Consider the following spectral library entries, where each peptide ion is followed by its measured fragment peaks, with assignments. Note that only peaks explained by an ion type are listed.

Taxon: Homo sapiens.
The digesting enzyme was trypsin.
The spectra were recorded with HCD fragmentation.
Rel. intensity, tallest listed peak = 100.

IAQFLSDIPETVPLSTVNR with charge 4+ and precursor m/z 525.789
157.133 7 a2
173.128 10 internal LS-CO
175.119 14 y1
183.149 23 internal IP-CO
185.128 10 b2
199.107 26 internal PE-CO
201.123 9 internal LS
211.144 11 internal IP
227.102 41 internal PE
233.165 8 internal FL-CO
261.160 10 internal FL
272.135 12 y2-NH3
289.161 15 y2
310.139 54 internal PET-H2O
313.187 20 b3
328.150 45 internal PET
347.171 11 internal AQF
388.230 23 y3
393.726 8 y7(2+)
399.223 13 internal PLST
427.218 34 internal PETV
432.260 8 a4
460.255 20 b4
489.278 25 y4
573.339 11 b5
576.309 81 y5
689.395 12 y6
768.435 12 y7-H2O
775.396 11 b7
786.446 100 y7
986.563 15 y9
Assignment confidence: near certain, 99%

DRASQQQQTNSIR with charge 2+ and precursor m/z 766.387
101.072 12 Q immonium
112.088 12 R-NH3 immonium
158.094 16 y1-NH3
175.120 80 y1
255.110 20 b2-NH3
700.367 12 y6-H2O
708.873 100 y12(2+)
718.377 12 y6
757.383 26 precursor-H2O(2+)
757.876 49 precursor-NH3(2+)
846.445 12 y7
1189.599 13 y10
1260.629 12 y11
Assignment confidence: near certain, 99%

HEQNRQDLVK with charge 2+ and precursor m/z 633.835
110.072 100 H immonium
129.103 51 y1-H2O
130.087 24 y1-NH3
147.114 39 y1
228.172 7 y2-H2O
239.116 20 a2
246.182 16 y2
249.100 9 b2-H2O
267.111 34 b2
359.267 12 y3
454.705 89 b7(2+)
511.247 71 b8(2+)
560.782 41 b9(2+)
565.307 8 y9(2+)
624.827 12 precursor-H2O(2+)
625.324 22 precursor-NH3(2+)
908.402 28 b7
983.526 8 y8-NH3
1000.560 22 y8
1021.488 18 b8
1092.567 8 a9
1120.555 14 b9
1129.603 21 y9
Assignment confidence: near certain, 99%